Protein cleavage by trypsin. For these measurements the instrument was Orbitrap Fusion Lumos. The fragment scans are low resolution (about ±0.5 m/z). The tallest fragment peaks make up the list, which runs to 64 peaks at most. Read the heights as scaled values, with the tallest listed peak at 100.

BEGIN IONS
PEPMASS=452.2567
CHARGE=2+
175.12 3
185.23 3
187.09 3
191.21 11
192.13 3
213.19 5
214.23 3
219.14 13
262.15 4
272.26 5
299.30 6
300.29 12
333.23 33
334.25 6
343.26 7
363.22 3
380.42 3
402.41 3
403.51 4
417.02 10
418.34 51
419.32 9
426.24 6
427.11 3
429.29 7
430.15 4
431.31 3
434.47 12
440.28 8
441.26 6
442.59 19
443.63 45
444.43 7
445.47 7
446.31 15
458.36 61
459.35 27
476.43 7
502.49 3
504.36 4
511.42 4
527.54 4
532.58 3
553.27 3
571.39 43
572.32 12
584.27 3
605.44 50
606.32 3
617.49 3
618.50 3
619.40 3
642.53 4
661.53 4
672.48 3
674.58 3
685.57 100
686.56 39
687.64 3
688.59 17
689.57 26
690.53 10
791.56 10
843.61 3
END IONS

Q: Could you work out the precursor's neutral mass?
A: 902.499 Da [(m/z − 1.00728) × 2].

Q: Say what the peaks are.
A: [(175.12, "y1"), (191.21, "a2"), (219.14, "b2"), (262.15, "y2"), (333.23, "b3"), (417.02, "y7++"), (429.29, "b4-NH3"), (440.28, "y4-H2O"), (443.63, "precursor-H2O++"), (446.31, "b4"), (458.36, "y4"), (571.39, "y5"), (572.32, "y5 13C"), (642.53, "b6"), (685.57, "y6"), (686.56, "y6 13C")]

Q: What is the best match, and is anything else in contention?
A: AFNLPVSR [0.99]

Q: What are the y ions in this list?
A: y1, y2, y4, y5, y6 and y7.

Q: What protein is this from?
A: Macro domain-containing protein (SELMODRAFT_443419, D8S161), residues 276 to 283 (shared; other genes: 3).

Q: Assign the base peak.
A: The signal at m/z 685.57 is annotated y6: the last 6 residues (NLPVSR), charge 1+.